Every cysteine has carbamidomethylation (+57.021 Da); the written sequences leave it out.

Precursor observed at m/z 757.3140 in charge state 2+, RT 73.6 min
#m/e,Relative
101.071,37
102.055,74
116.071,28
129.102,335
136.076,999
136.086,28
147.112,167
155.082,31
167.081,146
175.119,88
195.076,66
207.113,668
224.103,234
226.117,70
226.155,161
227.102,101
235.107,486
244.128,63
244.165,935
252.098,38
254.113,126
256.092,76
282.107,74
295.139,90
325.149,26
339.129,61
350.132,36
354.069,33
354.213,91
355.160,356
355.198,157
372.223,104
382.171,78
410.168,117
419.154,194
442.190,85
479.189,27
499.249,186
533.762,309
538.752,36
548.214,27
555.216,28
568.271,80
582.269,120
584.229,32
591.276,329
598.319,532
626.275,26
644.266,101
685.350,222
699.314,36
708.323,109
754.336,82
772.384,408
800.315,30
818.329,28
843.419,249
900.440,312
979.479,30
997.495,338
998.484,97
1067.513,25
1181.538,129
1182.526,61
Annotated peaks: 147.112 is y(1), 244.165 is y(2), 372.223 is y(3), 598.319 is y(5), 685.350 is y(6), 772.384 is y(7), 843.419 is y(8), 900.440 is y(9), 997.495 is y(10), 499.249 is y(10) 2+, 235.107 is b(2), 350.132 is b(3), 129.102 is y(1)-H2O, 226.155 is y(2)-H2O, 354.213 is y(3)-H2O, 355.198 is y(3)-NH3, 979.479 is y(10)-H2O, 533.762 is y(11)-H3PO4 2+, 1181.538 is y(12)-H3PO4, 591.276 is y(12)-H3PO4 2+, 419.154 is b(4)-H3PO4, 644.266 is b(7)-H3PO4, 818.329 is b(9)-H3PO4, 207.113 is a(2), 708.323 is parent-H3PO4 2+, 155.082 is int PG, 226.117 is int QP, 227.102 is int PE, 354.069 is int ADS(+79.97), 355.160 is int PEQ, 442.190 is int SPEQ, 101.071 is Q immonium, 102.055 is E immonium, 136.076 is Y immonium
Leading candidate: YADS(+79.97)PGASSPEQPK
Assignment confidence: almost certain
Error: +0.1 ppm; Share of listed intensity explained: 80%; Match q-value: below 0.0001; Protein: ETS-related transcription factor Elf-1 (ELF1, P32519); Species: Homo sapiens; Precursor neutral mass: 1512.613 Da

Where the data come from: Material from Homo sapiens was analysed. Recorded for this sample: health: multiple myeloma; strain: AMO-1; extract: phosphopeptide enrichment (Fe3+-IMAC). The protease here was trypsin. Setup: Q Exactive Plus, HCD.